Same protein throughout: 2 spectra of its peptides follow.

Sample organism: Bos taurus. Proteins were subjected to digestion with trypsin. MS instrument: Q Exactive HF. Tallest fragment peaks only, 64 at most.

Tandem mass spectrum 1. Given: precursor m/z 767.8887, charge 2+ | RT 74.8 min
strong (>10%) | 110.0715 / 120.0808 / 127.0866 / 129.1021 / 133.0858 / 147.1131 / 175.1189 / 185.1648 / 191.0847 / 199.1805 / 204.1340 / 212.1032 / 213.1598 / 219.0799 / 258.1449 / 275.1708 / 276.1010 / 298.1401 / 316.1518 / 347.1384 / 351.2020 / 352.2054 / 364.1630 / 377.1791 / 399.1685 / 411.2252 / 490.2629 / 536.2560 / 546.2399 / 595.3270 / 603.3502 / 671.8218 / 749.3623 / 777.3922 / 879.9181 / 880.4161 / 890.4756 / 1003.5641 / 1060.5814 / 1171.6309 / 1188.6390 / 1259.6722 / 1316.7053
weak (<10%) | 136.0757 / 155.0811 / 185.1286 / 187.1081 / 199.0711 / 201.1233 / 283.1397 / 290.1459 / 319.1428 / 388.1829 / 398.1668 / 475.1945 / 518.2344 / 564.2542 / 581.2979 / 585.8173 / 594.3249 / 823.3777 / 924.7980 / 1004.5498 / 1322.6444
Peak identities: 1060.5814 y9; 219.0799 b2; 890.4756 y7; 777.3922 y6; 191.0847 a2; 276.1010 b3; 1188.6390 y10; 1316.7053 y12; 175.1189 y1; 377.1791 y3; 347.1384 b4; 490.2629 y4; 603.3502 y5; 1259.6722 y11; 298.1401 internal LSD-H2O; 1003.5641 y8; 316.1518 internal LSD; 212.1032 b3-CH4SO; 319.1428 a4; 283.1397 b4-CH4SO; 290.1459 y2; 475.1945 b5; 155.0811 b2-CH4SO; 201.1233 internal LS; 585.8173 y10-H2O²⁺
Possible identities:
1. M(ox)AGAQGLLC(pam)LLSDR	99%

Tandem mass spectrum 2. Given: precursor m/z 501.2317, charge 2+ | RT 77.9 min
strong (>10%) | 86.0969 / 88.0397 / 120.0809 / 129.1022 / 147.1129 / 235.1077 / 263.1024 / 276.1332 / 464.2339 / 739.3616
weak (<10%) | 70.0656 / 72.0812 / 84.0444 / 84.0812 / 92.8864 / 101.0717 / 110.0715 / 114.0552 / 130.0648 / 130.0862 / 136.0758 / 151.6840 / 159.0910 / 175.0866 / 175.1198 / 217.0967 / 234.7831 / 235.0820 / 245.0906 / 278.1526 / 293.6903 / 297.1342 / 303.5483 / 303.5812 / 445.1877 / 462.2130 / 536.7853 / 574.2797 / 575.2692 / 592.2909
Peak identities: 235.1077 a2; 120.0809 imm(F); 739.3616 y5; 147.1129 y1; 464.2339 y3; 276.1332 internal FQ; 263.1024 b2; 88.0397 a1; 129.1022 y1-H2O; 575.2692 y4-NH3; 592.2909 y4; 278.1526 y2; 84.0812 imm(K-NH3); 462.2130 internal FQW; 130.0862 y1-NH3; 245.0906 b2-H2O; 84.0444 imm(Q-NH3); 574.2797 y4-H2O; 159.0910 imm(W); 101.0717 imm(Q)
Possible identities:
1. DFFQWMK	99%

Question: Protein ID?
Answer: Glyoxylate reductase/hydroxypyruvate reductase (GRHPR, F1MB84).

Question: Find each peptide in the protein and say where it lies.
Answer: MAGAQGLLCLLSDR (49-62), DFFQWMK (229-235).

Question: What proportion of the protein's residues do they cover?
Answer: Coverage 6% (21/328 residues).